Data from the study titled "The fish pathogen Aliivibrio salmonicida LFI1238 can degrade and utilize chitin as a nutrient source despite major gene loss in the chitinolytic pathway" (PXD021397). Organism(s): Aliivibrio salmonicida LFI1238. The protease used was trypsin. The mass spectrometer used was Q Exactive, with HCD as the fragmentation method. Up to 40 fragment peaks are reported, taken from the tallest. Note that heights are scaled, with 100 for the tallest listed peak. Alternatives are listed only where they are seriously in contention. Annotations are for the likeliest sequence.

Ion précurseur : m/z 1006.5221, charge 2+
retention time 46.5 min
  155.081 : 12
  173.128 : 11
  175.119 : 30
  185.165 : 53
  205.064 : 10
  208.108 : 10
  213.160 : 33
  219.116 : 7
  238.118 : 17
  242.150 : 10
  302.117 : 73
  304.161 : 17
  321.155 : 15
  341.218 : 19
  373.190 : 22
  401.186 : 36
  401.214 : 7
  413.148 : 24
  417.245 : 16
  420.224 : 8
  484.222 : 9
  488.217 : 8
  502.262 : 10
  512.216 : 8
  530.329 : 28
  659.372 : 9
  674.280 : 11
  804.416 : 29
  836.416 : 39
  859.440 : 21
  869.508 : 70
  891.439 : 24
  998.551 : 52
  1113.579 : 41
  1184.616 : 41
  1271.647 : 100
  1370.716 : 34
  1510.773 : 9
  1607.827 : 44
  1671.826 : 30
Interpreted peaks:
* 175.12 = y1
* 304.16 = y2
* 417.25 = y3
* 530.33 = y4
* 659.37 = y5
* 869.51 = y7
* 998.55 = y8
* 1113.58 = y9
* 1184.62 = y10
* 1271.65 = y11
* 1370.72 = y12
* 1671.83 = y15
* 836.42 = y15 2+
* 213.16 = b2
* 341.22 = b3
* 1510.77 = y14-CH4SO
* 1607.83 = y15-CH4SO
* 804.42 = y15-CH4SO 2+
* 891.44 = y16-H2O 2+
* 185.17 = a2
* 155.08 = int PG
* 205.06 = int GM(ox)
* 242.15 = int IQ
* 302.12 = int PGM(ox)
* 401.19 = int PGM(ox)V
* 488.22 = int PGM(ox)VS
ID: VIQPGM(ox)VSADEPLELIER
How sure: very high
Other candidates: none close
PTMs: oxidation on M6; Chemical formula: C87H146N22O30S; Mass error: +0.0 ppm; Matched intensity: 83%; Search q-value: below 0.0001; Source protein: MOSC domain-containing protein (VSAL_I1485, B6EL70); Location: 148-165; Taxon: Aliivibrio salmonicida